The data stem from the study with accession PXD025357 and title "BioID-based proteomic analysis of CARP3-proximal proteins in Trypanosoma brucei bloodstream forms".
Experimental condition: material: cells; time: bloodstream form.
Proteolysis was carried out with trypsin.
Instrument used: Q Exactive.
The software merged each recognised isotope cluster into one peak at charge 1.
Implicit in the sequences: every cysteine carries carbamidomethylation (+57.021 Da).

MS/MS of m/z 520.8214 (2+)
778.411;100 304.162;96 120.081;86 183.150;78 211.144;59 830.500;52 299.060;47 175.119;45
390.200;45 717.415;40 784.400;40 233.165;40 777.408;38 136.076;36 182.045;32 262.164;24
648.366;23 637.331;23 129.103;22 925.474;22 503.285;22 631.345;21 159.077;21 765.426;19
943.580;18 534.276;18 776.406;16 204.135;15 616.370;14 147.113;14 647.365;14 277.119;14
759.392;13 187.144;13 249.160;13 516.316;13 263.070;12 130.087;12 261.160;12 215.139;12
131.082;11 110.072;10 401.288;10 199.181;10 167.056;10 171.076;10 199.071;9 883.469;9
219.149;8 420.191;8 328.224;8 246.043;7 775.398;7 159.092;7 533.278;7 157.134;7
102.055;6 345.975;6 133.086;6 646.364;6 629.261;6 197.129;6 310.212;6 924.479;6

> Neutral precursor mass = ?
Computed: 1039.628 Da. Method: (m/z − 1.00728) × 2.

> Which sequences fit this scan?
PLITLIGEGK
Posterior probability: 0.99

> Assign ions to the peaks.
Imm-E 102.06 | y1-H2O 129.10 | y1-NH3 130.09 | y1 147.11 | a2 183.15 | y2 204.14 | b2 211.14 | int(LIT-H2O) 310.21 | int(LIT) 328.22 | y4 390.20 | y5 503.29 | y6 616.37 | y7 717.42 | y8 830.50 | y9 943.58

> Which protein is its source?
Esag5 (BES33S02, G1CRK9), residues 175 to 184 (not unique: other genes encoding it, 2).